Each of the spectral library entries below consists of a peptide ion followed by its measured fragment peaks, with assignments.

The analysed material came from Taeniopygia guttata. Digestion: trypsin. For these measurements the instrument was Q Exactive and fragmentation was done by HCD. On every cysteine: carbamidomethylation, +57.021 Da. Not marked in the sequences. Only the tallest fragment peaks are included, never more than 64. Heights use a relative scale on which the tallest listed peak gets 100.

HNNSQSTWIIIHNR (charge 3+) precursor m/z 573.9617
120.081 9
128.082 16
129.102 15
130.065 27
130.086 11
132.081 5
138.066 4
141.102 4
143.081 3
143.118 15
147.113 19
159.078 3
159.091 100 immonium W
166.061 11
171.112 15
175.119 18 y1
183.112 5
185.164 20
187.086 10
199.180 13 internal II-CO
200.139 29
201.124 5
209.140 4
213.159 10
216.098 5 internal SQ
227.103 6
227.176 4 internal II
228.134 11
234.123 5
251.150 27 internal IH
252.108 13 b2
257.140 13
285.134 14
289.161 14 y2
341.146 4
373.207 14
409.192 5 y3-NH3
426.221 34 y3
453.182 3 b4
503.247 5
539.305 54 y4
563.227 4 b5-H2O
581.241 9 b5
652.388 70 y5
661.297 4
662.323 11
664.325 4
678.314 4
692.303 4
694.315 9
733.295 5
735.321 4
751.308 19 b7-H2O
765.471 34 y6
769.324 18 b7
778.416 4
862.430 3
937.390 9 b8-H2O
938.374 4 b8-NH3
951.547 10 y7
955.398 18 b8
978.495 14
1009.522 5
1068.485 4 b9
How sure: 0.99

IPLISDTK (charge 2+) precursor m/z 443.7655
69.070 6
70.066 42 immonium P
72.081 20
74.061 2 immonium T
84.045 2
84.081 8 immonium K-NH3
86.097 100 immonium L/I
87.056 1
98.060 1
101.108 1 immonium K
102.055 1
110.072 3
120.081 2
126.055 2
127.086 1
129.102 13 y1-H2O
130.086 4 y1-NH3
147.113 8 y1
158.092 1
164.107 3
171.113 2
171.149 2
175.119 3
181.133 2
183.149 25 a2
185.165 16
186.124 3
192.102 3
197.128 3
199.144 3
199.179 2 internal LI-CO
201.124 2 internal IS
204.134 1
211.144 24 b2
213.159 7
214.118 3
215.139 2
227.139 1
227.176 1 internal LI
230.150 5 y2-H2O
232.141 2
248.160 35 y2
324.228 6 b3
333.187 3
363.185 2 y3
373.209 1
387.224 11 y7(2+)
413.205 1
446.275 2
450.218 10 y4
508.277 2
526.286 10 internal PLISD
560.314 5
563.303 16 y5
574.295 1
655.354 1
657.370 1
659.383 5
673.358 3
675.379 2
676.387 13 y6
754.417 2
772.438 1
773.438 10 y7
How sure: 0.99

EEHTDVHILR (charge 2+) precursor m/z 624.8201
101.071 9
102.055 4 a1
110.072 100 immonium H
110.544 2
112.087 3 immonium R-NH3
116.070 3
129.102 18
130.087 5
136.076 3
138.066 3
147.113 12
156.077 5
157.133 12
158.092 3 y1-NH3
169.098 3
175.119 42 y1
182.128 2
186.087 2
200.103 2
213.085 3
231.097 5 a2
239.114 10 internal HT
241.081 3 b2-H2O
249.096 2 internal EH-H2O
267.110 4 internal EH
270.559 2
277.150 3
288.203 13 y2
347.229 5
350.146 4
350.490 2
360.128 4
364.185 2
365.189 3
378.141 17 b3-H2O
396.153 17 b3
401.288 5 y3
460.262 3
479.189 5 b4-H2O
486.770 11 y8-H2O(2+)
495.776 11 y8(2+)
520.228 3
530.184 2
538.348 21 y4
558.278 3
594.211 10 b5-H2O
606.808 3
612.222 3 b5
615.813 11 parent-H2O(2+)
637.413 27 y5
693.276 3 b6-H2O
711.289 3 b6
752.440 29 y6
830.339 4 b7-H2O
848.370 5
853.487 50 y7
961.468 3
990.540 9 y8
How sure: 0.99

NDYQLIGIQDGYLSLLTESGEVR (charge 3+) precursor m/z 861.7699
199.180 6 internal LI-CO
201.123 7 internal LS
202.082 4 a2
227.175 4 internal LI
230.077 21 b2
242.150 6 internal QL
244.092 8 internal QD
257.160 4 y2-NH3
274.187 27 y2
292.129 15 internal YQ
299.172 5 internal GIQ
301.114 5 internal QDG
336.117 7 internal DGY
393.140 26 b3
405.211 6 internal YQL
407.158 6 internal DYQ
410.168 5
414.197 4 internal GIQD
419.155 5
436.184 4
454.191 4
460.251 23 y4
461.262 5
471.220 5
504.174 7 b4-NH3
506.227 4
520.242 4 internal DYQL
521.197 25 b4
547.283 42 y5
567.283 4
589.261 8
606.287 12 a5
616.271 5 b5-H2O
617.256 14 b5-NH3
634.282 51 b5
646.278 4
658.322 4
676.326 41 y6
702.350 6
703.311 4
719.371 8 a6
729.358 6 b6-H2O
730.347 7
747.366 24 b6
759.365 7 y7-H2O
760.359 5
777.373 100 y7
787.356 5 b7-NH3
804.392 9 b7
816.389 7
872.448 9 y8-H2O
890.457 74 y8
900.440 4 b8-NH3
917.474 7 b8
929.467 4
1003.540 23 y9
1072.561 5 y10-H2O
1090.573 54 y10
1203.658 22 y11
1217.580 5 b11
1366.718 5 y12
1381.614 4
1423.735 5 y13
1538.763 6 y14
How sure: 0.99

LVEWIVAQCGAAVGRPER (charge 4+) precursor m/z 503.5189
141.102 13
143.118 7 internal VA-CO
152.071 25
159.092 23 immonium W
171.113 8 internal VA
175.119 92 y1
183.149 29
184.867 6
185.165 100 a2
200.103 43 internal AQ
201.124 8
208.131 7
211.144 9
213.160 62 b2
233.166 51
249.160 14
265.155 8
272.175 10 internal WI-CO
277.155 13
288.135 11 internal EW-CO
289.097 9 internal QC
290.144 10
299.122 7
300.171 14 internal WI
300.589 7
316.129 31 internal EW
342.203 30 b3
360.130 7
395.196 6
401.215 24 y3
411.201 22 internal EWI-H2O
415.194 7
429.214 13 internal EWI
456.754 29 y9(2+)
500.285 9 a4
507.217 6
528.282 40 b4
536.770 29 y10(2+)
542.304 8
592.273 8
596.350 6
597.313 28 y5-NH3
600.799 6 y11(2+)
613.368 7
636.319 8 y12(2+)
636.819 14
641.360 22
645.328 9
647.347 27
661.333 10
663.339 7
679.339 11
685.852 9 y13(2+)
686.343 9
747.348 7
How sure: 0.99

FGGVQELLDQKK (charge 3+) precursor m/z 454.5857
100.076 8
101.071 8 immonium Q
102.055 8 immonium E
103.055 4
110.072 27
120.081 100 immonium F
129.102 63 y1-H2O
130.086 13 y1-NH3
136.075 4
147.113 19 y1
155.081 6
157.097 11
159.077 4
165.066 6
169.097 4
173.128 4
175.119 6
177.102 5 a2
181.109 3
183.076 8
183.112 9
185.092 4
185.165 7
187.144 4
195.076 5
197.091 6
197.128 3
199.108 5
199.181 10
200.139 4
201.122 6
205.097 5 b2
209.104 21
211.108 7
212.103 7
213.159 5
214.119 4 internal GGV
227.175 6
228.134 13
230.114 5
240.134 5
243.134 7
250.155 4
260.197 7
262.142 4
275.208 4 y2
278.150 18
281.123 4
296.163 9
333.191 4
341.181 5
386.240 3 y3-NH3
403.265 3 y3
436.231 4
518.294 8 y4
568.299 5
631.378 9 y5
651.346 4
681.374 5 parent(2+)
744.461 5 y6
778.399 4
795.423 6
873.497 4 y7
984.539 4 y8-NH3
How sure: 0.99